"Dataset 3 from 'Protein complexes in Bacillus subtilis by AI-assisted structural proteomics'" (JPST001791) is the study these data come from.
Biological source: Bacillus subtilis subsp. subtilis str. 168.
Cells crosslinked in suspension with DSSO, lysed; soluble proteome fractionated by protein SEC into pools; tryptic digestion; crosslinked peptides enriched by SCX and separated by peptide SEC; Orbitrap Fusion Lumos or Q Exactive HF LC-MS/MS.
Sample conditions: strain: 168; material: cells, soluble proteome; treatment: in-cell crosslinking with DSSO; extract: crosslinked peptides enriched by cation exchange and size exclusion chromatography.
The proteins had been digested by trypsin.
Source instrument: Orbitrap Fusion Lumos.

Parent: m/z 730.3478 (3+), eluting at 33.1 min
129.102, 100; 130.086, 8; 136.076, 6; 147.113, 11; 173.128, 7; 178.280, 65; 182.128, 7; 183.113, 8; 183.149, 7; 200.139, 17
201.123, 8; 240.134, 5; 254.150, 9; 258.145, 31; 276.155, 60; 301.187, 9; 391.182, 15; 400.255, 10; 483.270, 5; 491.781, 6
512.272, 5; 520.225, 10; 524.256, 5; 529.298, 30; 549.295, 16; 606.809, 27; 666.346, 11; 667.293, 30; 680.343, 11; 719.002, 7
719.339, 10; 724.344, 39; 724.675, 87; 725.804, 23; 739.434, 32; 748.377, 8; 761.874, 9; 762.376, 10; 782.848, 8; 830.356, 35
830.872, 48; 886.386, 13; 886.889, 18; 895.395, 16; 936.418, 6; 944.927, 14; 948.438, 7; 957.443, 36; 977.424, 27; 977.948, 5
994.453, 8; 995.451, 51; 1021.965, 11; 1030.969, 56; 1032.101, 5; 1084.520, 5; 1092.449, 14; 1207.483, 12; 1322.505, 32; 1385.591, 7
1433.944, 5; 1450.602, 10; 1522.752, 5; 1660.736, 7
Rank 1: KATVEPLKDDDFYFEDEK - almost certain, 99%
PTMs: none | Formula: C99H145N21O35 | Theoretical neutral mass: 2188.0212 Da | Precursor error: +0.2 ppm | Explained intensity: 86% | Bond coverage: 16 of 17 | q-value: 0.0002 | Protein: Ribonucleoside-diphosphate reductase subunit beta (nrdF, P50621) | Position in protein: 309-326 | Residues whose order the peaks leave open: P6-L7
Marked peaks:
129.102, 100 = y1-H2O; 130.086, 8 = y1-NH3; 136.076, 6 = immonium Y; 147.113, 11 = y1; 173.128, 7 = internal TV-CO; 178.280, 65 = ?; 182.128, 7 = b2-H2O; 183.113, 8 = b2-NH3; 183.149, 7 = ?; 200.139, 17 = b2
201.123, 8 = internal TV; 240.134, 5 = ?; 254.150, 9 = ?; 258.145, 31 = y2-H2O; 276.155, 60 = y2; 301.187, 9 = b3; 391.182, 15 = y3; 400.255, 10 = b4; 483.270, 5 = b9-NH3++; 491.781, 6 = b9++
512.272, 5 = b5-NH3; 520.225, 10 = y4; 524.256, 5 = ?; 529.298, 30 = b5; 549.295, 16 = b10++; 606.809, 27 = b11++; 666.346, 11 = ?; 667.293, 30 = y5; 680.343, 11 = b12++; 719.002, 7 = ?
719.339, 10 = ?; 724.344, 39 = parent-H2O+++; 724.675, 87 = parent-NH3+++; 725.804, 23 = y11++; 739.434, 32 = b7; 748.377, 8 = ?; 761.874, 9 = b13++; 762.376, 10 = b13++ 13C; 782.848, 8 = ?; 830.356, 35 = y6
830.872, 48 = y13++; 886.386, 13 = y14-H2O++; 886.889, 18 = y14-H2O++ 13C; 895.395, 16 = y14++; 936.418, 6 = y15-NH3++; 944.927, 14 = y15++; 948.438, 7 = b16-H2O++; 957.443, 36 = b16++; 977.424, 27 = y7; 977.948, 5 = ?
994.453, 8 = ?; 995.451, 51 = y16++; 1021.965, 11 = b17++; 1030.969, 56 = y17++; 1032.101, 5 = ?; 1084.520, 5 = ?; 1092.449, 14 = y8; 1207.483, 12 = y9; 1322.505, 32 = y10; 1385.591, 7 = ?
1433.944, 5 = ?; 1450.602, 10 = y11; 1522.752, 5 = b13; 1660.736, 7 = y13